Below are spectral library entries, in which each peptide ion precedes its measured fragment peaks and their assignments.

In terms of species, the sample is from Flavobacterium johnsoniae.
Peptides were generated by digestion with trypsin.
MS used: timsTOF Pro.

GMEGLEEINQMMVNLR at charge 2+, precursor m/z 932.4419
BEGIN PEAKS
[240.138,2]
[330.139,2]
[339.168,2]
[354.169,2]
[357.170,1]
[359.577,2]
[359.586,2]
[375.134,1] b4
[376.137,2]
[384.127,2]
[394.204,3]
[402.246,3] y3
[403.212,3]
[403.249,5]
[412.221,4]
[423.194,1]
[429.192,2]
[442.206,3]
[443.188,2]
[485.160,3]
[488.213,5] b5
[490.210,3]
[490.224,2]
[501.311,20] y4
[511.296,3]
[523.278,2]
[555.263,2]
[558.173,2]
[572.242,2]
[573.242,3]
[573.295,2]
[585.297,2]
[589.265,6] a6
[601.241,2]
[614.279,2]
[615.336,2] y5-NH3
[617.262,8] b6
[632.351,18] y5
[647.266,3]
[650.117,3]
[656.321,2]
[688.832,7] y11²⁺
[691.315,2]
[700.341,1]
[728.289,2] b7-H2O
[730.345,4]
[746.307,3] b7
[746.889,2]
[747.261,2]
[747.335,2]
[763.397,18] y6
[766.376,3]
[782.425,3]
[806.400,3]
[819.752,3]
[829.410,2] y14-H2O²⁺
[833.400,2]
[838.409,2] y14²⁺
[857.911,4]
[859.354,2]
[859.392,9] b8
[860.427,1]
[868.887,3]
[877.432,1]
[891.452,15] y7
[895.920,3]
[914.921,3]
[917.428,2]
[927.416,4]
[936.428,1]
[956.415,2] b9-NH3
[972.451,1]
[974.447,2]
[988.456,2] y8-NH3
[989.383,1]
[993.466,2]
[999.455,2]
[1003.494,2]
[1005.497,22] y8
[1006.455,2]
[1016.477,2]
[1064.508,2]
[1067.419,1]
[1078.607,2]
[1101.471,4] b10
[1118.578,2] y9
[1119.593,7]
[1168.563,3]
[1183.540,3]
[1230.628,3]
[1231.593,2]
[1248.621,3]
[1274.636,1]
[1329.504,2]
[1376.679,6] y11
[1463.661,1]
[1628.807,12]
[1844.895,6]
[1846.835,10]
[1863.873,100] prec
END PEAKS
Confidence in the match: high, 99%